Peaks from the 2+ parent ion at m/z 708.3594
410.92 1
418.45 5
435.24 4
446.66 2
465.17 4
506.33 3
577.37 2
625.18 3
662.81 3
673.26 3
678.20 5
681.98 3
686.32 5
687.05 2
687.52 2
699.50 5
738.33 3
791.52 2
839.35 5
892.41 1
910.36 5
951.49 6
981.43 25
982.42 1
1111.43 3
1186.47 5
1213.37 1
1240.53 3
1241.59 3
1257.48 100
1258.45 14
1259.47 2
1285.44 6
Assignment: [TMTpro]-C[Carbamidomethyl]C[Carbamidomethyl]ITAAPYR, 99%
Modified residues: a TMTpro tag on the N-terminus, carbamidomethylation on C1 and carbamidomethylation on C2
Chemical formula: C54[13C]7H99N15[15N]2O17S2
Precursor error: +1.5 ppm
Share of listed intensity explained: 33%
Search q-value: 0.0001
What each peak is:
ion	m/z
y3 +PYR	435.24
y4 +A	506.33
y5 +A	577.37
y6 +T	678.20
y7 +I	791.52
y8 +C[Carbamidomethyl]	951.49
b1 +[TMTpro]-C[Carbamidomethyl]	465.17
b2 +C[Carbamidomethyl]	625.18
b3 +I	738.33
b4 +T	839.35
b5 +A	910.36
b6 +A	981.43
b8 +PY	1241.59
b5-H2O	892.41
precursor-H2O++	699.50
b6 isotope	982.42

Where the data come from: The sample is from Mus musculus. Sample conditions: material: retina; mixed conditions: nine mouse strains at 4, 12 and 18 months, both sexes, plus pooled carrier channel. Digestion of the proteins employed trypsin. Instrument = Orbitrap Eclipse; fragmentation = CID. The fragment scans are low resolution (about ±0.5 m/z).